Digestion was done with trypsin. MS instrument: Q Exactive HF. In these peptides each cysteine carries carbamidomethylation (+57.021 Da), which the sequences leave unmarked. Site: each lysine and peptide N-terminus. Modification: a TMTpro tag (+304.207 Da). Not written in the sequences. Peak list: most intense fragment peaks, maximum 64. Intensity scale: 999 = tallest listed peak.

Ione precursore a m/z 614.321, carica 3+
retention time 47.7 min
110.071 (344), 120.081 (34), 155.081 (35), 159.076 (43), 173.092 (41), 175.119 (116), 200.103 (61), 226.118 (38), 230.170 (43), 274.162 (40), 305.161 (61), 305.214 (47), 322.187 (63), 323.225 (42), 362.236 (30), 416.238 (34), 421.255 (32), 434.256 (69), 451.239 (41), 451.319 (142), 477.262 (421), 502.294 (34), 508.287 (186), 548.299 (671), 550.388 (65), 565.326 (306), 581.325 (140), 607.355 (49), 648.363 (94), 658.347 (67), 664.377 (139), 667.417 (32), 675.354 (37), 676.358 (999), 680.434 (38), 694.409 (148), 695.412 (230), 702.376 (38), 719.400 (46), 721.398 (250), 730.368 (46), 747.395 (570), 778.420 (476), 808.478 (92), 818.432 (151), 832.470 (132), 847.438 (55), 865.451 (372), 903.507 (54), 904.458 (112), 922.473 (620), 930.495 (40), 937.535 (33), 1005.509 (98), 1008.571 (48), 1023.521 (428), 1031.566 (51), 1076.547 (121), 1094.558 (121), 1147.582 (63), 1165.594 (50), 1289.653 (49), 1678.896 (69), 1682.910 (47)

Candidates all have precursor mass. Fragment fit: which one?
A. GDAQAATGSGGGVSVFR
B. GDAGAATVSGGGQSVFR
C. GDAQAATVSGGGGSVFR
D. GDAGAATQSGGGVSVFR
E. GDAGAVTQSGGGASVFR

GDAQAATGSGGGVSVFR, candidate A. The b and y ions that match come to 19 for A, 11 for B, 14 for C, 16 for D and 9 for E.

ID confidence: 0.99
Identified fragments: [(175.119, "y(1) +R"), (322.187, "y(2) +F"), (421.255, "y(3) +V"), (508.287, "y(4) +S"), (607.355, "y(5) +V"), (664.377, "y(6) +G"), (721.398, "y(7) +G"), (778.420, "y(8) +G"), (865.451, "y(9) +S"), (922.473, "y(10) +G"), (1023.521, "y(11) +T"), (1094.558, "y(12) +A"), (1165.594, "y(13) +A"), (362.236, "b(1) +G"), (477.262, "b(2) +D"), (548.299, "b(3) +A"), (676.358, "b(4) +Q"), (747.395, "b(5) +A"), (818.432, "b(6) +A"), (305.161, "y(2)-NH3"), (847.438, "y(9)-H2O"), (904.458, "y(10)-H2O"), (1005.509, "y(11)-H2O"), (1076.547, "y(12)-H2O"), (1147.582, "y(13)-H2O"), (658.347, "b(4)-H2O"), (730.368, "b(5)-NH3"), (648.363, "a(4)"), (719.400, "a(5)"), (155.081, "internal AT-H2O"), (159.076, "internal TG"), (173.092, "internal AT"), (200.103, "internal AQ"), (120.081, "imm F"), (305.214, "tag ion")]